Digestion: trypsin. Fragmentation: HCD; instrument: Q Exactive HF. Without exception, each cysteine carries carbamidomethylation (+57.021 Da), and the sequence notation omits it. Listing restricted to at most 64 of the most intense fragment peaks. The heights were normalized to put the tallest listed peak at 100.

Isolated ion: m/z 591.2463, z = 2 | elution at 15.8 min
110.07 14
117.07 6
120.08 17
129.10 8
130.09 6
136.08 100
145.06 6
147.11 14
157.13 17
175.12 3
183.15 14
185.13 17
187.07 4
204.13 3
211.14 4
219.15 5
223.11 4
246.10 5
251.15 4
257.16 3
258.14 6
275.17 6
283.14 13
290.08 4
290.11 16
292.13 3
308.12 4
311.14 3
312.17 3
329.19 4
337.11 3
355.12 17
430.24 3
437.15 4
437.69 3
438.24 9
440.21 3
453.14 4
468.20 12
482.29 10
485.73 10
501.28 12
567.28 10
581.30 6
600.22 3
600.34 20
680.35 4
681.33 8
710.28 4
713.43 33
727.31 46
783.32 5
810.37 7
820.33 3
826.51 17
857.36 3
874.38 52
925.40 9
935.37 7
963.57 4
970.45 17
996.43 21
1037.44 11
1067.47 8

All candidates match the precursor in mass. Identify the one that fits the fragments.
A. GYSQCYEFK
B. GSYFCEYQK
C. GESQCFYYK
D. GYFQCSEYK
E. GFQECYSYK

The answer is B, GSYFCEYQK. b and y ions matched to peaks: 3 for A, 9 for B, 2 for C, 1 for D and 1 for E.

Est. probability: 0.90
Explained peaks: 147.11: y1, 275.17: y2, 438.24: y3, 567.28: y4, 727.31: y5, 874.38: y6, 437.69: y6 2+, 1037.44: y7, 145.06: b2, 129.10: y1-H2O, 130.09: y1-NH3, 257.16: y2-H2O, 258.14: y2-NH3, 710.28: y5-NH3, 857.36: y6-NH3, 290.11: b3-H2O, 117.07: a2, 283.14: int. YF-CO, 290.08: int. CE, 292.13: int. YQ, 311.14: int. YF, 437.15: int. FCE, 453.14: int. CEY, 120.08: immonium F, 136.08: immonium Y
Looks chimeric with: GCHLLVATPGR (2+), giving 175.12: y1, 329.19: y3, 355.12: b3, 430.24: y4, 468.20: b4, 501.28: y5, 600.34: y6, 680.35: b6, 713.43: y7, 826.51: y8, 963.57: y9